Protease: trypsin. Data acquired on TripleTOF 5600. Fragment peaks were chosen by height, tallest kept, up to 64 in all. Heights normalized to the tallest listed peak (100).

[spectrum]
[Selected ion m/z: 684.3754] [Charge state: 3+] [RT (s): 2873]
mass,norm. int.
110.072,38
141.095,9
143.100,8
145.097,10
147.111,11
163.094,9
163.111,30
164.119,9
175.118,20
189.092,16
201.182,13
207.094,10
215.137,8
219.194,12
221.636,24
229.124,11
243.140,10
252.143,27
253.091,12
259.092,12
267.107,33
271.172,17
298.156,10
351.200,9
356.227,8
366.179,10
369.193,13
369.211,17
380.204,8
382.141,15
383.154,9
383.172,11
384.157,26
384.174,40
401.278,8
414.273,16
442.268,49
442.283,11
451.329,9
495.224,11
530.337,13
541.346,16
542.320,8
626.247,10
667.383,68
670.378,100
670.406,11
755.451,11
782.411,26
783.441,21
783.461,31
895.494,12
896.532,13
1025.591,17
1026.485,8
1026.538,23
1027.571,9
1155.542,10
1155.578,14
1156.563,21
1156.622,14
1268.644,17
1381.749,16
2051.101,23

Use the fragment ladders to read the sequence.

Neutral mass 2050.104 Da (precursor m/z 684.3754, 3+).

For the y series, read from the C-terminus and start from water plus a proton (19.018):
y1 175.118: +156.100 = R
y3 401.278: +226.160 = perhaps L/I + L/I
y4 530.337: +129.059 = E
y5 667.383: +137.046 = H
y6 782.411: +115.028 = D
y7 895.494: +113.083 = L/I
y8 1026.538: +131.044 = M
y9 1155.578: +129.040 = E
y10 1268.644: +113.066 = L/I
Mass difference, last y ion to MH+: 782.47 = unidentified residues

Beginning at a proton (1.007), read the b ions from the N-terminus:
b1 442.268: +441.261 = H with the terminal +304.21
b2 541.346: +99.078 = V
b3 670.378: +129.032 = E
b4 783.461: +113.083 = L/I
b5 896.532: +113.071 = L/I
b6 1025.591: +129.059 = E
b7 1156.622: +131.031 = M

These singly charged ions give only part of the sequence: [iTRAQ8plex]-HVELLEMLDHE<226.160>R. Any L could be I.

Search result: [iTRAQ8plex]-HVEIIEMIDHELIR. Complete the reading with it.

226.160: LI, 226.168 by calculation
The peptide's calculated mass is 2050.119 Da.

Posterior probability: 99%
Peak assignments: {"imm(H)": 110.072, "y1": 175.118, "b1^2+": 221.636, "internal DH": 253.091, "internal HE": 267.107, "b2^2+": 271.172, "y3": 401.278, "a1": 414.273, "b1": 442.268, "y4": 530.337, "b2": 541.346, "y5": 667.383, "b3": 670.378, "y6": 782.411, "b4": 783.461, "y7": 895.494, "b5": 896.532, "b6": 1025.591, "y8": 1026.538, "y9": 1155.578, "b7": 1156.622, "y10": 1268.644, "y11": 1381.749, "p": 2051.101}